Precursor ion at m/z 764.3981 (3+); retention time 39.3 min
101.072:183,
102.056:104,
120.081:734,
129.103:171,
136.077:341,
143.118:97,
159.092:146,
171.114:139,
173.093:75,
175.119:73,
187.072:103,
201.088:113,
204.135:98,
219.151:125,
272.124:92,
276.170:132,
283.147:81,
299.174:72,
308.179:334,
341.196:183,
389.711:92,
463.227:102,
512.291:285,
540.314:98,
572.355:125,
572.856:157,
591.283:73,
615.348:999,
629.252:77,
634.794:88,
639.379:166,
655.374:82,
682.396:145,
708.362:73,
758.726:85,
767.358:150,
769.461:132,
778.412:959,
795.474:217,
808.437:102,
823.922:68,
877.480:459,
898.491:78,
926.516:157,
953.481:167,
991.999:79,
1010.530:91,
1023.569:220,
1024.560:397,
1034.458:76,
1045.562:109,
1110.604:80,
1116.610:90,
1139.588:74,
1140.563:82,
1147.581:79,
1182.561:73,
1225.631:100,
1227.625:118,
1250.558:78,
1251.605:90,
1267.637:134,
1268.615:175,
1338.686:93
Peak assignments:
mz,ion
175.119,y1 +R
276.170,y2 +T
615.348,y5 +PLE
308.179,y5^2
778.412,y6 +Y
389.711,y6^2
877.480,y7 +V
1024.560,y8 +F
1338.686,y11 +GEQ
171.114,b2 +GL
299.174,b4 +GA
540.314,b6 +QL
639.379,b7 +V
1010.530,b11
1139.588,b12 +E
1267.637,b13 +Q
143.118,a2
758.726,prec-NH3^3
173.093,AE-CO internal
187.072,EG internal
201.088,AE internal
101.072,immonium Q
102.056,immonium E
120.081,immonium F
136.077,immonium Y
Peptide call: GLGAQLVNAEGEQFVYPLETR (confidence 0.99)
Elemental formula: C102H159N27O33; Monoisotopic mass: 2290.1594 Da; Intensity explained: 57%; Cleavages seen: 13 of 20; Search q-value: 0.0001; Source protein: Succinate dehydrogenase / fumarate reductase flavoprotein subunit (SAMN02745219_03089, A0A1M6L904); Position in protein: 339-359; Neutral mass: 2290.172 Da; Order not shown by the fragments: G1-L2, G3-A4, Q5-L6, N8-E10, P17-E19

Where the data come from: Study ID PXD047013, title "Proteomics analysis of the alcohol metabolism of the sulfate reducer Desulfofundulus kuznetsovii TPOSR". This one is from Desulfofundulus sp. TPOSR. Experimental condition: strain: TPOSR (DSM 110707); genome: GCF_011393055.1; material: cells; treatment: lactate (20 mM) as electron donor; time: mid-exponential phase. For digestion, trypsin was used. Spectra were recorded on Orbitrap Exploris 480 using HCD fragmentation.